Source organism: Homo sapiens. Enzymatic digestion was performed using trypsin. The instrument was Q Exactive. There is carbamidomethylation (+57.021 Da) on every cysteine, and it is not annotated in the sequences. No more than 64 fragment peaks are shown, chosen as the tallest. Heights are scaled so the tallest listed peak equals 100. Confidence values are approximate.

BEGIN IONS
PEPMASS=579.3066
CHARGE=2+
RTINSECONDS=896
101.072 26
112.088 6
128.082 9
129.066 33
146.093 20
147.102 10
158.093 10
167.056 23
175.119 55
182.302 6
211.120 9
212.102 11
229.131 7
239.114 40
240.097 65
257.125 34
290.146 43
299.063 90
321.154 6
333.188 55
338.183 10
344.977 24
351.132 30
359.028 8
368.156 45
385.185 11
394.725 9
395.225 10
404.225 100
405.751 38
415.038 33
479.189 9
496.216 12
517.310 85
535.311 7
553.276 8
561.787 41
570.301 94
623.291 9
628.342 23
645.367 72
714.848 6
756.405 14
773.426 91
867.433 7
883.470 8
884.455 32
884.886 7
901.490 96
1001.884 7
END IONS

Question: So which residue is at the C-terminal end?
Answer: Residue: arginine (R).

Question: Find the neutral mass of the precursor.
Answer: 1156.599 Da = 2 × (m/z − 1.00728).

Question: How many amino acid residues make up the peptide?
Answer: Peptide length = 10 residues.

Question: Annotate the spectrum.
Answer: 175.119 is y1 +R, 333.188 is y3 +SA, 404.225 is y4 +A, 517.310 is y5 +L, 645.367 is y6 +Q, 773.426 is y7 +Q, 901.490 is y8 +Q, 257.125 is b2 +QQ, 385.185 is b3 +Q, 158.093 is y1-NH3, 628.342 is y6-NH3, 756.405 is y7-NH3, 883.470 is y8-H2O, 884.455 is y8-NH3, 239.114 is b2-H2O, 240.097 is b2-NH3, 368.156 is b3-NH3, 496.216 is b4-NH3, 623.291 is b5-H2O, 101.072 is a1, 229.131 is a2, 570.301 is precursor-H2O++, 112.088 is immonium R-NH3

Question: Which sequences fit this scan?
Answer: QQQQQLASAR (99%)